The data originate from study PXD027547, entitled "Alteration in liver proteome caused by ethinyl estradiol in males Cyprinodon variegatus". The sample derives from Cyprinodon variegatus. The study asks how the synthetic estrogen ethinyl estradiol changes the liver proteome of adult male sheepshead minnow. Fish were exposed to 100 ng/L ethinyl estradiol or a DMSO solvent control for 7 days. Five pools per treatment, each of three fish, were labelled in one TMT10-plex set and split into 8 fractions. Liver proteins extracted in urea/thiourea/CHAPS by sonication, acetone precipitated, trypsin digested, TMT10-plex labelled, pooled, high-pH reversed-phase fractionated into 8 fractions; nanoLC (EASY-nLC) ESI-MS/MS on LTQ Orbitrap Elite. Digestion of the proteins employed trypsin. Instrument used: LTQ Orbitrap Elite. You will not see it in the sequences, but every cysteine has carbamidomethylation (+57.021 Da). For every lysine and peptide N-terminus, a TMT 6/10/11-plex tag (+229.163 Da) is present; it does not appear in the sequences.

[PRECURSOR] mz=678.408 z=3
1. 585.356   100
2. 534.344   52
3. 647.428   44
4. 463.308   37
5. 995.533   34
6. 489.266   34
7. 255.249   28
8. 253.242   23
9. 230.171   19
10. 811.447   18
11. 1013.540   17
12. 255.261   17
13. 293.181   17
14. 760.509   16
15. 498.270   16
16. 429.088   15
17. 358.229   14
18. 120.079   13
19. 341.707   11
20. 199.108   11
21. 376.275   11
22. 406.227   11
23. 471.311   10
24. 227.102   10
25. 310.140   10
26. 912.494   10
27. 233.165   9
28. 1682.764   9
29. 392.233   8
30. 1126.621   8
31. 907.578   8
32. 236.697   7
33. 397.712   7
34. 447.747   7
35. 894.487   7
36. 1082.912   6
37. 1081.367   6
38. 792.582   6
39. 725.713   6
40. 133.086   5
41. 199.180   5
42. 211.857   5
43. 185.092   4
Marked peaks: Imm-F = 120.08, internal PE-CO = 199.11, internal PE = 227.10, cleaved tag = 230.17, b1 = 358.23, y1 = 376.28, y2 = 463.31, b2 = 471.31, y3 = 534.34, b3 = 585.36, y4 = 647.43, y5 = 760.51, b5 = 811.45, b6-H2O = 894.49, y6 = 907.58, b6 = 912.49, b7-H2O = 995.53, b7 = 1013.54, b8 = 1126.62
First choice: QLNPETTLFIIASK (99%)
Formula: C88[13C]8H159N19[15N]2O26
Calculated mass: 2032.1974 Da
Protein match: Glucose-6-phosphate isomerase (A0A3Q2G2P3)
Residues: 197-210
Protein's organism: Cyprinodon variegatus
Measured neutral mass: 2032.202 Da